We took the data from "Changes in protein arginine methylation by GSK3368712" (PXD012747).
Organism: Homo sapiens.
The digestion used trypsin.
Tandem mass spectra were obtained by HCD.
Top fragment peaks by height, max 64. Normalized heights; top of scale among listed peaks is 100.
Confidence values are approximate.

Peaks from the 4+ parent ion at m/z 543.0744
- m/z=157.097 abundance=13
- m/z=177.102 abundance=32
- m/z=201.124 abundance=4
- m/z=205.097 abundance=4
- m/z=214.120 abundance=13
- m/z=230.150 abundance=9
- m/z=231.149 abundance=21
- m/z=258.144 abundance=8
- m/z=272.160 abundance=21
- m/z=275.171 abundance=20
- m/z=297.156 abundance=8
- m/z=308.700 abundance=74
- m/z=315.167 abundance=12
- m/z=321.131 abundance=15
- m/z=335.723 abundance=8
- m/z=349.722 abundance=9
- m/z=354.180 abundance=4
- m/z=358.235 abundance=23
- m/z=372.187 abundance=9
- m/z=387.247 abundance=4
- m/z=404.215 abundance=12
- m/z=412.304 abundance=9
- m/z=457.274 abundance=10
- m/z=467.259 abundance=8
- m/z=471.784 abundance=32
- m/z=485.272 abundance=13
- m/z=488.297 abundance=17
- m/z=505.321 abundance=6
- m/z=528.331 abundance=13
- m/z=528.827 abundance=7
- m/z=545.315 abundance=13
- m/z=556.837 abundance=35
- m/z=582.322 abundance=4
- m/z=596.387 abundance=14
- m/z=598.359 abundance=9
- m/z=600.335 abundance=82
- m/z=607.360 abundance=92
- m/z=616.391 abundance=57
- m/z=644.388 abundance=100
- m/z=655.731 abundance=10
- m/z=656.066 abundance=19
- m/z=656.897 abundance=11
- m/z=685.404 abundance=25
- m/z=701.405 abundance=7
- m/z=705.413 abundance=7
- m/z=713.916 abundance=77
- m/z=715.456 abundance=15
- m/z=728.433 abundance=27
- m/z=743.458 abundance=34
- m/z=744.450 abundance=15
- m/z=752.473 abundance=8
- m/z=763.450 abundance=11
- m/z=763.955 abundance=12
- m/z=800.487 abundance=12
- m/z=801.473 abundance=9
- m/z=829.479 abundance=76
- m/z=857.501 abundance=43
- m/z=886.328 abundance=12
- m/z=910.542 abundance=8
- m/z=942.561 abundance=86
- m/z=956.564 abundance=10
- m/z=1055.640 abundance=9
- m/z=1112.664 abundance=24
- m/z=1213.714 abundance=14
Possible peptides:
1) GFLR[Methyl]GVVGGVTGIITKPVEGAK (prob. 99%)
Modified residues: methylation on R4
Elemental formula: C99H169N27O27
Monoisotopic mass: 2168.2681 Da
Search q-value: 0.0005
Organism: Homo sapiens
Measured neutral mass: 2168.268 Da
Order taken from the database: G1-F2, L3-R4, P17-V18, G20-K22
Labelled peaks: b6 644.388, y12++ 607.360, y9 942.561, y6 600.335, y15++ 713.916, y8 829.479, a6 616.391, b9 857.501, y11++ 556.837, b7 743.458, a2 177.102, y9++ 471.784, y7 728.433, y14++ 685.404, y11 1112.664, int. TGI 272.160, y3 275.171, y20+++ isotope 656.066, b4 488.297, a7 715.456, y12 1213.714, b5 545.315, int. GV 157.097, y5-H2O 485.272, y10++ 528.331, int. VGG 214.120, b8 800.487, y16++ isotope 763.955, int. GGVT 315.167, y4 404.215, y13++ 656.897, y16++ 763.450, y14+++ 457.274, y20+++ 655.731, b10 956.564, y10 1055.640, int. TK 230.150, y12-H2O++ 598.359, y3-NH3 258.144, y2-NH3 201.124, y6-H2O 582.322, b2 205.097